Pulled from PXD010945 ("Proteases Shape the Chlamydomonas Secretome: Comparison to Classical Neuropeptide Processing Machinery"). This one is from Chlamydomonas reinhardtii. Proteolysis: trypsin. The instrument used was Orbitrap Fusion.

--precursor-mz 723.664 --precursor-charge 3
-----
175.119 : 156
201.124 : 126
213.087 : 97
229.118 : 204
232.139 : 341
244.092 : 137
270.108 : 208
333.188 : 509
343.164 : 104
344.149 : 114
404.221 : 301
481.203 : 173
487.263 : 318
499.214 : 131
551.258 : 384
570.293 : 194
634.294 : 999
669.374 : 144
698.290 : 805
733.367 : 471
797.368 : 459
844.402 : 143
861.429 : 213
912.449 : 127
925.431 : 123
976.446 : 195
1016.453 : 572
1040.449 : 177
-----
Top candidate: GPDGATSTLTDLDQVM[Oxidation]M[Oxidation]ATGR [0.99]
Molecular formula: C86H145N25O36S2; Share of listed intensity explained: 90%; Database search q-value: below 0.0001; Species: Chlamydomonas reinhardtii
What each peak is:
- 175.119: y1 +R
- 232.139: y2 +G
- 333.188: y3 +T
- 404.221: y4 +A
- 551.258: y5 +M[Oxidation]
- 698.290: y6 +M[Oxidation]
- 797.368: y7 +V
- 925.431: y8 +Q
- 1040.449: y9 +D
- 270.108: b3 +GPD
- 499.214: b6 +GAT
- 1016.453: b11
- 487.263: y5-CH4SO
- 634.294: y6-CH4SO
- 733.367: y7-CH4SO
- 861.429: y8-CH4SO
- 976.446: y9-CH4SO
- 481.203: b6-H2O
- 201.124: DL-CO internal
- 213.087: PD internal
- 229.118: DL internal
- 244.092: DQ internal